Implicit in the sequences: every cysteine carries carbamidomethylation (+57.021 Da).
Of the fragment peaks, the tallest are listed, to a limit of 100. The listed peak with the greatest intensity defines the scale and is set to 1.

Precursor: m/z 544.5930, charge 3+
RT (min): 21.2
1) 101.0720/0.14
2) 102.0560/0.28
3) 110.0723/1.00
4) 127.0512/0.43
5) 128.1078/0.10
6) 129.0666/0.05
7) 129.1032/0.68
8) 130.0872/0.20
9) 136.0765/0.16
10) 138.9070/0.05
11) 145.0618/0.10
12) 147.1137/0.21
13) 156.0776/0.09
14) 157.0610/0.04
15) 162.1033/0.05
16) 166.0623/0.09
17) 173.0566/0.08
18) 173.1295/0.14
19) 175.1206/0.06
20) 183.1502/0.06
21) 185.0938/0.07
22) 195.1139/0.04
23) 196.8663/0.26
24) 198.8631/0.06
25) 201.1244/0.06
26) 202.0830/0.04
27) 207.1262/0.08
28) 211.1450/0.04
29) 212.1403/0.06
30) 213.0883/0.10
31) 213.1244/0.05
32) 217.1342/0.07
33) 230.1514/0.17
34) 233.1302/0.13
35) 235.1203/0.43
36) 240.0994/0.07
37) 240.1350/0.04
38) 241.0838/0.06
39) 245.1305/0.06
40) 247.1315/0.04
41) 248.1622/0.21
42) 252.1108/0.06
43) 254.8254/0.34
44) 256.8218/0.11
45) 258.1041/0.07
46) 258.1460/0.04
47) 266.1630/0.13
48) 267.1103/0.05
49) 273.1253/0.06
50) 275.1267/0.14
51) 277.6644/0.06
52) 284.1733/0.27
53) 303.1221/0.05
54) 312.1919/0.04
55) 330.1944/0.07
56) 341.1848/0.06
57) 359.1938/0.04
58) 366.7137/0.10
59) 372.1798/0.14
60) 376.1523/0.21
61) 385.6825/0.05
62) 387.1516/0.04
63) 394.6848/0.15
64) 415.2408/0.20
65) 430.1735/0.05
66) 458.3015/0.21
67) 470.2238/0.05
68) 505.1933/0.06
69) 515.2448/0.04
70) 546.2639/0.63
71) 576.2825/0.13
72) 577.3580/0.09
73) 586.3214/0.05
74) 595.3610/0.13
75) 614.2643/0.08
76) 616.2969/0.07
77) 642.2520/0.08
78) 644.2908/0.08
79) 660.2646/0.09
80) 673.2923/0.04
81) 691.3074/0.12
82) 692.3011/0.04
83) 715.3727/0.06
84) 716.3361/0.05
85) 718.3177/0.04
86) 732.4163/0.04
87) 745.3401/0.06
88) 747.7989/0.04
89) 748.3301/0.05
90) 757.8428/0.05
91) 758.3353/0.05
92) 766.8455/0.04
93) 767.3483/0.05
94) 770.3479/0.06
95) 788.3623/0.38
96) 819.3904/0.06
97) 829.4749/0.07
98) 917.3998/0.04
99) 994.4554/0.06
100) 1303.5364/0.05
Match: VTKEQEEPDYEHK
Match confidence: 0.99
Modified residues: none
Formula: C70H106N18O27
Calculated mass: 1630.7475 Da
Intensity explained: 44%
Bonds covered: 10 of 12
Protein's organism: Candida albicans
Measured neutral mass: 1630.757 Da
Order taken from the database: E4-Q5, Y10-E11
Matched peaks: 147.1137: y1, 284.1733: y2, 576.2825: y4, 691.3074: y5, 788.3623: y6, 394.6848: y6 2+, 917.3998: y7, 1303.5364: y10, 716.3361: y11 2+, 766.8455: y12 2+, 201.1244: b2, 586.3214: b5, 715.3727: b6, 129.1032: y1-H2O, 130.0872: y1-NH3, 266.1630: y2-H2O, 673.2923: y5-H2O, 770.3479: y6-H2O, 385.6825: y6-H2O 2+, 757.8428: y12-H2O 2+, 758.3353: y12-NH3 2+, 312.1919: b3-NH3, 173.1295: a2, 341.1848: internal TKE-H2O, 359.1938: internal TKE, 376.1523: internal PDY, 387.1516: internal EQE, 430.1735: internal YEH, 505.1933: internal EPDY, 642.2520: internal PDYEH, 101.0720: imm(Q), 102.0560: imm(E), 110.0723: imm(H), 136.0765: imm(Y), 767.3483: y12 2+ isotope

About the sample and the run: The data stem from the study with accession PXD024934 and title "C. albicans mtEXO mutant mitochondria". The sample material stems from Candida albicans. The sample: material: isolated mitochondria; extract: FASP trypsin digest. Protease: trypsin. Acquisition: HCD on LTQ Orbitrap Elite.